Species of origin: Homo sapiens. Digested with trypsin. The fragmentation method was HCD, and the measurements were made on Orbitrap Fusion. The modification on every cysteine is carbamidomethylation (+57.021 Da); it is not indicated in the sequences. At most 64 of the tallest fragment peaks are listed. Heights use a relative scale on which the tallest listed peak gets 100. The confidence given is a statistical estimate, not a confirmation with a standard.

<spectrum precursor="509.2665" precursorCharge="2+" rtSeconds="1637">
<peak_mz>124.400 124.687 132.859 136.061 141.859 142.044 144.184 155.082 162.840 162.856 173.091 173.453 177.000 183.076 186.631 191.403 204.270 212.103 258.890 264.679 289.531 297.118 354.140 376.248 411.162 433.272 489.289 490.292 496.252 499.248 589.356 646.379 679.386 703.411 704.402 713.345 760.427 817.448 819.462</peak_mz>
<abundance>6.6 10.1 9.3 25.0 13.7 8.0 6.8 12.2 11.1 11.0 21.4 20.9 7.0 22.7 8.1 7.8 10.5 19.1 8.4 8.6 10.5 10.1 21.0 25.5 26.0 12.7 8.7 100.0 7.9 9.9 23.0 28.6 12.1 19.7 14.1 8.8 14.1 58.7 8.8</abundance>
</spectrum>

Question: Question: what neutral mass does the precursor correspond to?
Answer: Multiplying (m/z − 1.00728) by 2 gives a neutral mass of 1016.518 Da.

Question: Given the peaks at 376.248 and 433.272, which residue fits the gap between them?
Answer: They sit 57.024 apart, and that matches glycine (G) (residue mass 57.021).

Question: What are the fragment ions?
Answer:
- y4, 376.248
- y5, 433.272
- y6, 490.292
- y7, 589.356
- y8, 646.379
- y9, 703.411
- y10, 760.427
- y11, 817.448
- b2-H2O, 183.076
- b4-H2O, 297.118
- b5-H2O, 354.140
- b6-H2O, 411.162
- a2, 173.091
- int. GP, 155.082
- int. GGP, 212.103

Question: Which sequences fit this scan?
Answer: EAGGGGVGGPGAK[Label:2H(4)]
How sure: very strong, 99%

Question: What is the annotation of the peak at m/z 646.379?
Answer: m/z: 646.379 | Ion: y8 | Description: the last 8 residues (GVGGPGAK), charge 1+